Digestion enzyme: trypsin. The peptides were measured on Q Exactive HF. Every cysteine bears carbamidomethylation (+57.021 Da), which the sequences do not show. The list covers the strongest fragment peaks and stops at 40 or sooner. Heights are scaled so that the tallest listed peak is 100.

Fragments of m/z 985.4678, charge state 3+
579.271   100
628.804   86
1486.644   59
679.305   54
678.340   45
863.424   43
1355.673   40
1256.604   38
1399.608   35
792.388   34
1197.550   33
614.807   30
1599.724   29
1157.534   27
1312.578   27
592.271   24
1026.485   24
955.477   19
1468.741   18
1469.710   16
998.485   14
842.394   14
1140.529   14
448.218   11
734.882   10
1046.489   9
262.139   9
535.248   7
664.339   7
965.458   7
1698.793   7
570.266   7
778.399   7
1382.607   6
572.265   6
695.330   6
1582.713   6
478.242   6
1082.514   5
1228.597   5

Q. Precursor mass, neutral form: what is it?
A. Result 2953.382 Da; calc: (m/z − 1.00728) × 3.

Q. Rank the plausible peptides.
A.
1) LYGHSHFISDVVLSSDGNYALSGSWDK, probability 99%

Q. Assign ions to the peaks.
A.
* 579.27 = b(10)^2+
* 628.80 = b(11)^2+
* 1486.64 = y(14)
* 679.31 = y(6)
* 678.34 = b(12)^2+
* 863.42 = y(8)
* 1355.67 = b(12)
* 1256.60 = b(11)
* 1399.61 = y(13)
* 792.39 = y(7)
* 1197.55 = y(11)
* 1599.72 = y(15)
* 1157.53 = b(10)
* 1312.58 = y(12)
* 592.27 = y(5)
* 1026.49 = y(9)
* 955.48 = b(8)
* 842.39 = b(7)
* 1140.53 = y(10)
* 448.22 = y(3)
* 734.88 = b(13)^2+
* 1046.49 = b(19)^2+
* 262.14 = y(2)
* 535.25 = y(4)
* 1698.79 = y(16)
* 570.27 = b(10)-H2O^2+
* 778.40 = b(14)^2+
* 695.33 = b(6)
* 478.24 = b(8)^2+

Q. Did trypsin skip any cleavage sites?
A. None were missed.

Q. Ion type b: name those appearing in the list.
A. b6, b7, b8, b10, b11, b12, b13, b14 and b19.

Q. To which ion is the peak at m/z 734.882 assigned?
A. The annotation at m/z 734.882 is b(13)^2+, which stands for the first 13 residues (LYGHSHFISDVVL), charge 2+.